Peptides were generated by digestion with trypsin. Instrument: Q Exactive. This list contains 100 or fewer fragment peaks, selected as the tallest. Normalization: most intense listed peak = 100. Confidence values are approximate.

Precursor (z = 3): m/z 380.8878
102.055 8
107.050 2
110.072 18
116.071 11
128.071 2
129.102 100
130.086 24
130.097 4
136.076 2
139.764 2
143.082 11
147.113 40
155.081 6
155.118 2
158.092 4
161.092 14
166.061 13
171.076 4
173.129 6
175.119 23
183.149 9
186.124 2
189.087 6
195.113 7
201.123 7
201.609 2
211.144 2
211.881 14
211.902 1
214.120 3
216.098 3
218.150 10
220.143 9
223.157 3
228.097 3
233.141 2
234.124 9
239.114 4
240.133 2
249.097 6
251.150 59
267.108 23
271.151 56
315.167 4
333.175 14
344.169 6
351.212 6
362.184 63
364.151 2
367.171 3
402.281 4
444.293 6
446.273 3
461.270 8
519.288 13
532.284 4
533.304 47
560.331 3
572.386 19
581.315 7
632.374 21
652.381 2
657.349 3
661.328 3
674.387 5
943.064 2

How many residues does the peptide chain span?
Number of residues: 10.

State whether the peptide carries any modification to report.
Modifications to report: none.

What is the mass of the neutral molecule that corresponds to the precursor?
1139.642 Da [(m/z − 1.00728) × 3].

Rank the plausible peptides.
1. RNPVNVKGEK - confident

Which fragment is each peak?
147.113 is y1 +K | 333.175 is y3 +GE | 461.270 is y4 +K | 560.331 is y5 +V | 674.387 is y6 +N | 271.151 is b2 +RN | 581.315 is b5 +PVN | 129.102 is y1-H2O | 130.086 is y1-NH3 | 315.167 is y3-H2O | 657.349 is y6-NH3 | 102.055 is E immonium